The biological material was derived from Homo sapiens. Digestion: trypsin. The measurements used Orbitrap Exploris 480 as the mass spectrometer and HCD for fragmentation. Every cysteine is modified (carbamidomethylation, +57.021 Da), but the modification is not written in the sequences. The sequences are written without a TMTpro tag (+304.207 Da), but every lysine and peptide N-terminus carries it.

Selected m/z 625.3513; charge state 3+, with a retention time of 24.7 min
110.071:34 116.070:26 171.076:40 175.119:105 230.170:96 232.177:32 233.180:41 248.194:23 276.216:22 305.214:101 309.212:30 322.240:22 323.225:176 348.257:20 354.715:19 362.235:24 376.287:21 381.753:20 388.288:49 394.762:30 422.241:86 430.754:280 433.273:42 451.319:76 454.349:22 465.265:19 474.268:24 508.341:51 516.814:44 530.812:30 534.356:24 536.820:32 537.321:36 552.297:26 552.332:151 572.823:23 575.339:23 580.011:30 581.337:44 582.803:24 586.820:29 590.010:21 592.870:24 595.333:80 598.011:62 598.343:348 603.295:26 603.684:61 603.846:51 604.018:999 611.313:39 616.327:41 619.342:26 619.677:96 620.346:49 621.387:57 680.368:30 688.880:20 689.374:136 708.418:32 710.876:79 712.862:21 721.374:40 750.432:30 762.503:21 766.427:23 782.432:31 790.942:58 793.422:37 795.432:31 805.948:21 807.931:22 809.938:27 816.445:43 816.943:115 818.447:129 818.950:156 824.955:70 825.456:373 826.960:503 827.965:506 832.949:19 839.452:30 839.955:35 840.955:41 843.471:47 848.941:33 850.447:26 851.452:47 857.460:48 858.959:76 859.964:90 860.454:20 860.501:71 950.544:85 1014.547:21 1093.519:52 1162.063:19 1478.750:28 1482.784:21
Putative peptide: RRQDSLESM(ox)K (high)
Modified residues: oxidation on M9 | Formula: C65[13C]14H138N20[15N]4O25S | Error: -0.9 ppm | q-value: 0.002 | From protein: Desmoplakin (DSP, P15924) | Protein's organism: Homo sapiens | Observed mass: 1873.032 Da | Stretches of unproven order: R1-R2, Q3-D4, S8-M9
Identified fragments: 305.214 tag ion | 309.212 b2^2 | 422.241 b4-NH3^2 | 430.754 b4^2 | 451.319 y1 | 465.265 b5-H2O^2 | 474.268 b5^2 | 530.812 b6^2 | 534.356 y2-CH4SO | 586.820 b7-NH3^2 | 595.333 b7^2 | 604.018 p-CH4SO^3 | 619.342 p-H2O^3 | 619.677 p-NH3^3 | 621.387 y3-CH4SO | 750.432 y4-CH4SO | 843.471 b4-NH3 | 860.501 b4 | 950.544 y6-CH4SO | 1014.547 y6